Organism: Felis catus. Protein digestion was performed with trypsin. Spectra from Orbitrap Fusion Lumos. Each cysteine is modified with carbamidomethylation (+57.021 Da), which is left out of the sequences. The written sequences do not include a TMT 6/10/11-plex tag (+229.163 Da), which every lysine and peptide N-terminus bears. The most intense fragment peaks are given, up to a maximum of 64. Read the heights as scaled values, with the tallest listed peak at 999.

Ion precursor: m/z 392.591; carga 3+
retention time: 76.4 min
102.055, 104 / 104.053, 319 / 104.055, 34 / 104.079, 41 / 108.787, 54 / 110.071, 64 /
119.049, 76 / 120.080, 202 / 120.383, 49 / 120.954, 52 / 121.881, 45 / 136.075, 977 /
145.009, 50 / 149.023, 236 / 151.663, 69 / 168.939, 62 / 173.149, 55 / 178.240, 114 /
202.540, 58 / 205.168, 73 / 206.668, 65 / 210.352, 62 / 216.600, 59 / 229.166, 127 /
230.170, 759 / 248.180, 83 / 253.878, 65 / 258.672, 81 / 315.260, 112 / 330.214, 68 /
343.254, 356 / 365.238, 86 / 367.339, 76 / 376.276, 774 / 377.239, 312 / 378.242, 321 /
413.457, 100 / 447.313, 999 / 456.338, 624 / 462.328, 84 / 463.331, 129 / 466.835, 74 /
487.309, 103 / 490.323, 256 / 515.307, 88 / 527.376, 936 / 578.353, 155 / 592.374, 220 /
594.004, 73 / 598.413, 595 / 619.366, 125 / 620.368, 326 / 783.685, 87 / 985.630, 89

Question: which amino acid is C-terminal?
K = lysine.

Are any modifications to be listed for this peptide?
Nope.

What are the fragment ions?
[(376.276, "y1"), (447.313, "y2"), (578.353, "y3"), (343.254, "b1"), (456.338, "b2"), (527.376, "b3"), (598.413, "b4"), (315.260, "a1"), (104.053, "imm(M)"), (230.170, "tag ion")]

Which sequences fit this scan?
IIAAMAK (98%)

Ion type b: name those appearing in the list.
b1, b2, b3 and b4.

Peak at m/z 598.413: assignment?
At m/z 598.413 the ion is b4, which denotes the first 4 residues (IIAA), charge 1+.

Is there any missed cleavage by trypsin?
None present.

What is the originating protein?
Enoyl-CoA hydratase, mitochondrial (A0ABI7X9J1), residues 459 to 465.